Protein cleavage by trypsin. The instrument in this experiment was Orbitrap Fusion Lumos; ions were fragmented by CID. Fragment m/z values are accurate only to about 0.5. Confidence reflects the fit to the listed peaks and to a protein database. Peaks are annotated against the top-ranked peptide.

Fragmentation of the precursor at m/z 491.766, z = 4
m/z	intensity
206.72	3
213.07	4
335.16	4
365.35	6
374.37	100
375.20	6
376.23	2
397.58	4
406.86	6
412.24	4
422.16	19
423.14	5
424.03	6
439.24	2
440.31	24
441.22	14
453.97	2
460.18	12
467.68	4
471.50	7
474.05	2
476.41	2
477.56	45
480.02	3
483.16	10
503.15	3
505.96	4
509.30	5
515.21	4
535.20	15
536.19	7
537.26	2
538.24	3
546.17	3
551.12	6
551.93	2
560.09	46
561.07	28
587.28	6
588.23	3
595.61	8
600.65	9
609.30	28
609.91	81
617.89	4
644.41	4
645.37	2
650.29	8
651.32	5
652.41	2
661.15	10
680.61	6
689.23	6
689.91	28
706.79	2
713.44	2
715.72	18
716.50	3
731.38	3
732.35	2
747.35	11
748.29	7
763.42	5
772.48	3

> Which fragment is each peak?
335.16 y2 | 422.16 y3 | 535.20 y4 | 650.29 y5 | 747.35 y6 | 661.15 y11^2 | 460.18 y12^3 | 440.31 b2 | 587.28 b3 | 644.41 b4 | 731.38 b5 | 560.09 b8^2 | 609.30 b9^2 | 715.72 b11^2 | 477.56 b11^3 | 374.37 y9^3 or y6^2 | 423.14 y3 iso1 | 536.19 y4 iso1 | 588.23 b3 iso1 | 645.37 b4 iso1 | 748.29 y6 iso1

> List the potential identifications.
  [TMT6plex]-PIFGSLHHVPDLSC[Carbamidomethyl]R	secure

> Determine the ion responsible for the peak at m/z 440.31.
m/z 440.31 represents b2, namely the first 2 residues (PI), charge 1+.